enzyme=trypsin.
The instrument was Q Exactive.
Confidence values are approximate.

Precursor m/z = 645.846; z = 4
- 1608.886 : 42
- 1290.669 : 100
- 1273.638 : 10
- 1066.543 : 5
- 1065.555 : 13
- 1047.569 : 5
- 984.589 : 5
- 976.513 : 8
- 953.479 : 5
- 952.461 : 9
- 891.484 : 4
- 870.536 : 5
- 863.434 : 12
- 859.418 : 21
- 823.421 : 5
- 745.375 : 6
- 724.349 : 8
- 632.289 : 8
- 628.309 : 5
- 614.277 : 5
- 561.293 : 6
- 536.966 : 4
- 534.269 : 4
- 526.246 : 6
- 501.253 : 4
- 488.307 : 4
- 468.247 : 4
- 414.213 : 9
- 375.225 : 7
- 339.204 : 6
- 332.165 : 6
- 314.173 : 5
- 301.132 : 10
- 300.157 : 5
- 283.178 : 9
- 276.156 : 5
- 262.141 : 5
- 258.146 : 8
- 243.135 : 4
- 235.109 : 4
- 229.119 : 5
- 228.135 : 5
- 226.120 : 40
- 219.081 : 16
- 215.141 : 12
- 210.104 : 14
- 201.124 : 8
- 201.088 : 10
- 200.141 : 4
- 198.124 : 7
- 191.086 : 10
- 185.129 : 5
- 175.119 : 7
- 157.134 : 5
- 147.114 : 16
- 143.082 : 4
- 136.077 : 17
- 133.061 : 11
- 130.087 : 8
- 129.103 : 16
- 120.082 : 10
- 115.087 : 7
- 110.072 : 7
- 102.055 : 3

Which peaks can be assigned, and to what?
147.114 = y1 +K; 276.156 = y2 +E; 375.225 = y3 +V; 488.307 = y4 +L; 870.536 = y8; 984.589 = y9 +N; 1608.886 = y15; 536.966 = y15^3; 301.132 = b2 +YH; 414.213 = b3 +I; 501.253 = b4 +S; 632.289 = b5 +M; 745.375 = b6 +I; 859.418 = b7 +N; 129.103 = y1-H2O; 130.087 = y1-NH3; 258.146 = y2-H2O; 614.277 = b5-H2O; 332.165 = ISM internal; 526.246 = PAYGH internal; 102.055 = Imm-E; 110.072 = Imm-H; 136.077 = Imm-Y

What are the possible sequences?
1. YHISMINIPAYGHVNPTLALVEK, very strong, 99%

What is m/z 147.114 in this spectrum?
Identity of m/z 147.114: y1 - the last residue (K), charge 1+.

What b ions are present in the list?
b2, b3, b4, b5, b6 and b7.

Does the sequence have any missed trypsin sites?
None present.

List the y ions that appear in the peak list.
y1, y2, y3, y4, y8, y9 and y15.